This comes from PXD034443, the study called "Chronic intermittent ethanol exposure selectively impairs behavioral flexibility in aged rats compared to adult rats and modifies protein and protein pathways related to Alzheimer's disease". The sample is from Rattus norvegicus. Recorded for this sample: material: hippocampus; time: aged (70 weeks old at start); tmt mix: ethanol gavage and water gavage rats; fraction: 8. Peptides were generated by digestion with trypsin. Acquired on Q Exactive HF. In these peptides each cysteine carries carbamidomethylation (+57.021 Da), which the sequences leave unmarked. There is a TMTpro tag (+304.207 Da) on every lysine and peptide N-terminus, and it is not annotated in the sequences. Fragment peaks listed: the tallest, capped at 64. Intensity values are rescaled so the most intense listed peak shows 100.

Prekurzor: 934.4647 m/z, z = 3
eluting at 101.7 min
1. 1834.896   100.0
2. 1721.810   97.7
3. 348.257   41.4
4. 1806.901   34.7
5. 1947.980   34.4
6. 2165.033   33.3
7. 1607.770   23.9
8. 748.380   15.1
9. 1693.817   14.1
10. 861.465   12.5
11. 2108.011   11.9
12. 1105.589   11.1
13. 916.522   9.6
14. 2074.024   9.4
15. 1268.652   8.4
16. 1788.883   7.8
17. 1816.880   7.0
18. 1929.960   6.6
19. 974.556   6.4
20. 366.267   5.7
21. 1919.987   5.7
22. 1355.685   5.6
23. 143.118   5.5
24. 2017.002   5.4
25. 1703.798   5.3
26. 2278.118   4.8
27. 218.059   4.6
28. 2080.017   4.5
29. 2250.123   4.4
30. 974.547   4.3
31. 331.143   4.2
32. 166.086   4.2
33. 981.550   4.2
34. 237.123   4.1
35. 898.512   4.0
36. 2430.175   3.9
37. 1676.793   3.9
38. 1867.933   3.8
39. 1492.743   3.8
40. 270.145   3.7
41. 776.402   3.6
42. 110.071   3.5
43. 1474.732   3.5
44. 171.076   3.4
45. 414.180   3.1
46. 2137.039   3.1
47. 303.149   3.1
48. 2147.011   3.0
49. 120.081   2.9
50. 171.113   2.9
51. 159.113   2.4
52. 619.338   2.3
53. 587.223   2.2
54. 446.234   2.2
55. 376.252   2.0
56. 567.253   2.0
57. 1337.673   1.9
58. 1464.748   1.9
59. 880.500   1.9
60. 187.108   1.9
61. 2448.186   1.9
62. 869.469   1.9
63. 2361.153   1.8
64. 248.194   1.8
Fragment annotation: 166.086 y1, 237.123 y2, 376.252 b1, 619.338 b3, 748.380 b4, 861.465 b5, 974.547 b6, 1105.589 b7, 1268.652 b8, 1355.685 b9, 1492.743 b10, 1607.770 b11, 1721.810 b12, 1834.896 b13, 1947.980 b14, 2108.011 b15, 2165.033 b16, 2278.118 b17, 1337.673 b9-18, 1474.732 b10-18, 1703.798 b12-18, 1816.880 b13-18, 1929.960 b14-18, 2147.011 b16-18, 2361.153 b18-18, 2448.186 b19-18, 348.257 a1, 1464.748 a10, 1693.817 a12, 1806.901 a13, 1919.987 a14, 2080.017 a15, 2137.039 a16, 2250.123 a17, 143.118 GI-28 internal, 159.113 SV-28 internal, 171.113 GI internal, 187.108 SV internal, 218.059 CG internal, 331.143 ICG internal, 110.071 immonium H, 120.081 immonium F
Candidate: ADQELLMYSHDNIICGITSVAF
How sure: 99%
Competing matches: -
Precursor error: -0.5 ppm
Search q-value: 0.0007
Specificity: one end was not made by the enzyme
Residues whose order the peaks leave open: D2-Q3, T18-V20